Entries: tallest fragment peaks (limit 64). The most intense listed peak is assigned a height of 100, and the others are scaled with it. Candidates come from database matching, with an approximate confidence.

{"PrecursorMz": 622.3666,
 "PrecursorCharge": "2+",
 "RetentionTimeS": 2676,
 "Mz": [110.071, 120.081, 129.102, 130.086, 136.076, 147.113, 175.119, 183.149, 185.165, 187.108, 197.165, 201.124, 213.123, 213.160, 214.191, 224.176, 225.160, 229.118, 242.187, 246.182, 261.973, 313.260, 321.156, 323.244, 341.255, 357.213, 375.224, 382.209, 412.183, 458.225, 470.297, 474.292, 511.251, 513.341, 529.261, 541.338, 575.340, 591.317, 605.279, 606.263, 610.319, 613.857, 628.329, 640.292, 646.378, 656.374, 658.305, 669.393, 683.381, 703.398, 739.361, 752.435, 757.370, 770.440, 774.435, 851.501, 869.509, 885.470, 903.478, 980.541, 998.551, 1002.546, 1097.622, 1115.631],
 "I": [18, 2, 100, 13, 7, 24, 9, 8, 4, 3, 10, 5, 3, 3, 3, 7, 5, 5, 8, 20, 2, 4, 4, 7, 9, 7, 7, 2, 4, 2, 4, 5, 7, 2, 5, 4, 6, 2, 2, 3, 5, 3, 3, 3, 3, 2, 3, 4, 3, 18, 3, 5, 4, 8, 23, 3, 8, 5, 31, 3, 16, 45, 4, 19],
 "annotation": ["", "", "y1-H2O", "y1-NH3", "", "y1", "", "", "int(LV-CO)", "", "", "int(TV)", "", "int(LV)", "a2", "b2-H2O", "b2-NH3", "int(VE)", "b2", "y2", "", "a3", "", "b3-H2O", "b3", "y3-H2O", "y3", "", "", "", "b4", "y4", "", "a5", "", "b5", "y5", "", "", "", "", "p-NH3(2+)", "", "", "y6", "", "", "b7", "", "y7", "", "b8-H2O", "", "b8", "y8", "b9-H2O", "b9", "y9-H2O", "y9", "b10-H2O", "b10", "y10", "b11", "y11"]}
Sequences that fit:
1. KLVEAGATVEVK (99%)
Modified residues: none
Formula: C55H98N14O18
Precursor mass error: +0.2 ppm
Cleavages seen: 11 of 11
Neutral mass: 1242.719 Da
Peptide ends: one end was not made by the enzyme
Order not fixed by the main ion series: none

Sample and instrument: The proteins had been digested by trypsin. Spectra from Orbitrap Exploris 480, fragmentation method HCD.